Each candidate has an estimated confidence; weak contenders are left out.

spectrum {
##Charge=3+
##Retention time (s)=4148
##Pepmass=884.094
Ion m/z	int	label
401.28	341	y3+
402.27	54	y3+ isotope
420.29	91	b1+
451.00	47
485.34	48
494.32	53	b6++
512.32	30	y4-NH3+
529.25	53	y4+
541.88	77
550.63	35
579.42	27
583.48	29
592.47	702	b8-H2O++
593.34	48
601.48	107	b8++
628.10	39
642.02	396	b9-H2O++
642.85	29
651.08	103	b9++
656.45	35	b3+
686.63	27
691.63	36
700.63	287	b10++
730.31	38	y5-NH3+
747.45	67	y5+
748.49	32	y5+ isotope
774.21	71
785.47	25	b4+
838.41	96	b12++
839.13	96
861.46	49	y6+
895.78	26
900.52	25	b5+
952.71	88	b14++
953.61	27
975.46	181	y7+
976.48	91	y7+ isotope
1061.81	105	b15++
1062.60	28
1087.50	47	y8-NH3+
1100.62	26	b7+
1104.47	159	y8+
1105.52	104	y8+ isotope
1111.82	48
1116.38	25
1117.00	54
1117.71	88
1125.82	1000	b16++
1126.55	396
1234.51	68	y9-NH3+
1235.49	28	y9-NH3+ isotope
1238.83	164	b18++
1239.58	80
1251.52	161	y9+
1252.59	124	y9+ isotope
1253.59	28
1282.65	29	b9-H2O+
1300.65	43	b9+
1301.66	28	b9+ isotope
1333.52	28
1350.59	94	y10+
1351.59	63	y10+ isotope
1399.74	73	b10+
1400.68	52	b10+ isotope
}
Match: (+304.21)-DVHEDSLTVVFENNW(+31.99)QPER (confidence 0.90)
PTMs: an iTRAQ 8-plex tag on the N-terminus and dioxidation on W15; Backbone bonds with an ion: 16 of 18; Precursor neutral mass: 2649.260 Da

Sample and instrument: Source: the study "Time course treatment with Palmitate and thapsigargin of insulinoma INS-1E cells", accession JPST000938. Organism: Rattus rattus. Sample details: material: INS-1E insulinoma cells; strain: INS-1E. The peptides result from digestion with trypsin. MS/MS on LTQ Orbitrap Velos, fragmentation by CID. Fragment tolerance: 0.5 m/z.